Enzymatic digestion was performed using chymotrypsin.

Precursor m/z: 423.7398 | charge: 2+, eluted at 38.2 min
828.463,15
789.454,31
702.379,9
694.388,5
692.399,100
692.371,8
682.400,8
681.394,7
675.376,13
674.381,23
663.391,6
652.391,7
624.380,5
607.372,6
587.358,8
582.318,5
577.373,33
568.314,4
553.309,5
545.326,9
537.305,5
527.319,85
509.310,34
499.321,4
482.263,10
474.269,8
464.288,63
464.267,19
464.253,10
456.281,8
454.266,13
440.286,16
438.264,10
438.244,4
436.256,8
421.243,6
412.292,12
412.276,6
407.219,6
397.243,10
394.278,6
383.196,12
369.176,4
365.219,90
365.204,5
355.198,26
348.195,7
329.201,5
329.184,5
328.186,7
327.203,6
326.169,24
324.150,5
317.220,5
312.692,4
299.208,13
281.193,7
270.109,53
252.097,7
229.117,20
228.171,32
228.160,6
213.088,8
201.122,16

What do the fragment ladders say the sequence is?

The 2+ precursor ion, m/z 423.7398, has neutral mass 845.465 Da.

With water plus a proton (19.018) as the starting point, the y ladder from the C-terminus reads:
y(n) 365.219: +346.201 = a gap of unknown composition
y(n) 464.288: +99.069 = V
y(n) 577.373: +113.085 = L/I
y(n) 692.399: +115.026 = D
y(n) 789.454: +97.055 = P
Gap from the last y ion to MH+: 57.02 = G

Here is the b series, read from the N-terminus and starting from a proton (1.007):
b(n) 270.109: +269.102 = a gap of unknown composition
b(n) 383.196: +113.087 = L/I
b(n) 482.263: +99.067 = V
b(n) 681.394: +199.131 = perhaps A + K (order unknown)
What is left from the last b ion to MH+ less water: 147.07 = F

That gives GPDLV[gap 199.131]F; these steps do not settle the rest. L stands for leucine or isoleucine, which have the same mass.

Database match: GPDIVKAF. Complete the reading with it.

KA accounts for the 199.131 gap (calc. 199.132).
Peptide mass: 845.465 Da (calculated).

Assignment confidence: secure
Peaks accounted for: 201.122 internal DI-CO, 213.088 internal PD, 228.171 internal VK, 229.117 internal DI, 252.097 b3-H2O, 270.109 b3, 299.208 internal VKA, 328.186 internal DIV, 348.195 y3-NH3, 355.198 a4, 365.219 y3, 383.196 b4, 412.292 internal IVKA, 454.266 a5, 456.281 internal DIVK, 464.253 b5-H2O, 464.288 y4, 482.263 b5, 577.373 y5, 663.391 b7-H2O, 675.376 y6-NH3, 681.394 b7, 692.399 y6, 789.454 y7